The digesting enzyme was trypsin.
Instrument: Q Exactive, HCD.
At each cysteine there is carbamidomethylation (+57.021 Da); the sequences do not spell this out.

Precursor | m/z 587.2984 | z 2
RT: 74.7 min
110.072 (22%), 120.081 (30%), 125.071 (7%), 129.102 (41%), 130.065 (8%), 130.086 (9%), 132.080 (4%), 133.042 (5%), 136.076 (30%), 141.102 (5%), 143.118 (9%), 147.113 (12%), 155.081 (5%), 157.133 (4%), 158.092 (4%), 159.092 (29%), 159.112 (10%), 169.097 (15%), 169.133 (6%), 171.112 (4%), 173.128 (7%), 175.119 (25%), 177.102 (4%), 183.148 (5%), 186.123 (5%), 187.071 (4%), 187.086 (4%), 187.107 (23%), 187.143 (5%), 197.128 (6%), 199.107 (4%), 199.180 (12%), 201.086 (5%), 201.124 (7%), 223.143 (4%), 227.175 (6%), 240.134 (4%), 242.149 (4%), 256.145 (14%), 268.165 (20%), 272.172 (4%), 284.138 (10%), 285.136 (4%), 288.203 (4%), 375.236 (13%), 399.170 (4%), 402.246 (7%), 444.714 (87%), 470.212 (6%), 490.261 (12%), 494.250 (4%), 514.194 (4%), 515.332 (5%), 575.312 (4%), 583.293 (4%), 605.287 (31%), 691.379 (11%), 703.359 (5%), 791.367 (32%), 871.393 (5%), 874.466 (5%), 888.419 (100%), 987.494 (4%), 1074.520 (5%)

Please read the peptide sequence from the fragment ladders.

The precursor sits at m/z 587.2984 with charge 2+, so the neutral mass is 1172.582 Da.

Series: y; read from: C-terminus; start: water plus a proton (19.018):
y1 175.119: +156.101 = R
y2 288.203: +113.084 = L/I
y3 375.236: +87.033 = S
y4 490.261: +115.025 = D
y5 605.287: +115.026 = D
y6 791.367: +186.080 = W
y7 888.419: +97.052 = P
y8 987.494: +99.075 = V
y9 1074.520: +87.026 = S
Last y ion to MH+: 99.07 = V

The matching peptide is VSVPWDDSLR; 1172.583 Da is its calculated mass. Telling L from I takes more than these masses.

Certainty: very high
Marked peaks: y(1) at 175.119; y(2) at 288.203; y(3) at 375.236; y(4) at 490.261; y(5) at 605.287; y(6) at 791.367; y(7) at 888.419; y(7)²⁺ at 444.714; y(8) at 987.494; y(8)²⁺ at 494.250; y(9) at 1074.520; b(2) at 187.107; y(1)-NH3 at 158.092; y(7)-NH3 at 871.393; b(2)-H2O at 169.097; b(3)-H2O at 268.165; a(2) at 159.112; int VP-CO at 169.133; int SL-CO at 173.128; int VP at 197.128; int SL at 201.124; int PW-CO at 256.145; int PW at 284.138; int PWDD at 514.194; imm. W at 159.092